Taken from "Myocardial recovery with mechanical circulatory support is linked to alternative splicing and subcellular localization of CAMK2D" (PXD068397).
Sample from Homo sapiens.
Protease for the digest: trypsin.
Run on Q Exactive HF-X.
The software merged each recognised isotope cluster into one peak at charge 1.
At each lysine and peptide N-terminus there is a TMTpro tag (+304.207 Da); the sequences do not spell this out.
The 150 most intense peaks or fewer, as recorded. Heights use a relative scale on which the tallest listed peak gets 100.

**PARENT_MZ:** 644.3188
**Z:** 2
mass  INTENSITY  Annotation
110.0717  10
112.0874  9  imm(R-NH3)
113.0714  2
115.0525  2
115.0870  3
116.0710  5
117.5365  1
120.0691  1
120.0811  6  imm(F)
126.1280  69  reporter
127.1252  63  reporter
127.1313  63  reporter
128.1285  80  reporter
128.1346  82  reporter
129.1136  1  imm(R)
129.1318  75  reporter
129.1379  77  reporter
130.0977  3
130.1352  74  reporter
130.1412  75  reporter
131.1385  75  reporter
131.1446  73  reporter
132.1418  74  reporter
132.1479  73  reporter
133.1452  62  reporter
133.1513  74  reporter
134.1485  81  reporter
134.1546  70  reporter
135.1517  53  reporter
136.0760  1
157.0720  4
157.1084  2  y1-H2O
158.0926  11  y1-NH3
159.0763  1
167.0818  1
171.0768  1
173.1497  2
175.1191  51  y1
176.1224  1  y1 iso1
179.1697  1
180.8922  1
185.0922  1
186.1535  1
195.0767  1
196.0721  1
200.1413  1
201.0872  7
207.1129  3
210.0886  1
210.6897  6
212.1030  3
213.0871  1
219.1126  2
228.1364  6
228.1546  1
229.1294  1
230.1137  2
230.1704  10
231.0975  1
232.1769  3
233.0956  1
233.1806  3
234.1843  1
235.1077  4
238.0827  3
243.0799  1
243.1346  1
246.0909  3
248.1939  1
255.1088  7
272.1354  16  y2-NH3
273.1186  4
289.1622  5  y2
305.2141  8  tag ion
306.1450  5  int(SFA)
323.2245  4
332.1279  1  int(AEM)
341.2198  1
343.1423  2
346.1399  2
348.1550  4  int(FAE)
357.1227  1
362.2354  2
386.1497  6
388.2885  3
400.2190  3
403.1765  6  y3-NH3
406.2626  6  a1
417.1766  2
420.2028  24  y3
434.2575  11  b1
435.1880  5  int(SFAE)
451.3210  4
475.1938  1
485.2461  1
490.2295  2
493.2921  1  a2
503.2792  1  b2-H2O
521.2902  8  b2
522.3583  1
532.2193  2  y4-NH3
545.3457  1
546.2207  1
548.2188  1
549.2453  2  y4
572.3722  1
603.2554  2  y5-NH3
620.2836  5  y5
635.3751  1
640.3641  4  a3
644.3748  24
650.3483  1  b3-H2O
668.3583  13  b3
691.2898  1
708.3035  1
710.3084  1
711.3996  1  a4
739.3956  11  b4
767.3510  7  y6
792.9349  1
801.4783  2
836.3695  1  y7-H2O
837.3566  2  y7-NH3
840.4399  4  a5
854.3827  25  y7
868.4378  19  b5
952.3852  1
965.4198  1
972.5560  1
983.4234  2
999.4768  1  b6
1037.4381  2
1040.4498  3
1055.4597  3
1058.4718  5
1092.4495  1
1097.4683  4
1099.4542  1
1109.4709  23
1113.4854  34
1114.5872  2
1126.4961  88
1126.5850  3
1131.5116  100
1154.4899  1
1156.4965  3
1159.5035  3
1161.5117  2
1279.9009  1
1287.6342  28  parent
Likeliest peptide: ESFAEMNR (secure)
Modifications: only the fixed ones
Monoisotopic mass: 1286.6250 Da
Precursor mass error: -1.5 ppm
Residues whose order the peaks leave open: none